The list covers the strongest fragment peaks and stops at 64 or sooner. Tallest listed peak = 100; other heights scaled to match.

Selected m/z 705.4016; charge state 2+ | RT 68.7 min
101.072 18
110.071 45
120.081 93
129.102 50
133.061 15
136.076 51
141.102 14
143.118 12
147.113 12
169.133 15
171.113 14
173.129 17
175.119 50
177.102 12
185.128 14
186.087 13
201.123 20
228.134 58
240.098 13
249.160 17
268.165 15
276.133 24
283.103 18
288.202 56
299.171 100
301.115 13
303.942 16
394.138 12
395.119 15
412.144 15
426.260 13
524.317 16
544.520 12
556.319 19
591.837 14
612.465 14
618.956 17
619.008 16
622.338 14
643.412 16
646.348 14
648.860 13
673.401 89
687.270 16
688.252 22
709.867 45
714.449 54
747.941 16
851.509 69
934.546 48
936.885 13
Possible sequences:
- INALM[+15.9949]HALIELR	confident
Calculated monoisotopic mass: 1408.7861 Da
Share of listed intensity explained: 48%
Cleavages seen: 8 of 11
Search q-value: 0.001
Protein match: Helicase-like transcription factor (Hltf, Q6PCN7)
Neutral mass: 1408.789 Da
Stretches of unproven order: L4-M5, L8-E10
Annotation:
imm(H)	110.071
y1	175.119
b2	228.134
y2	288.202
b3	299.171
y7 2+	426.260
y9-CH4SO 2+	524.317
y9 2+	556.319
y10 2+	591.837
y5	643.412
y11 2+	648.860
precursor-CH4SO 2+	673.401
y6	714.449
y7	851.509
y8-CH4SO	934.546

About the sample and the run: The origin of the sample is Mus musculus. Digestion was done with trypsin. Instrument used: Q Exactive HF.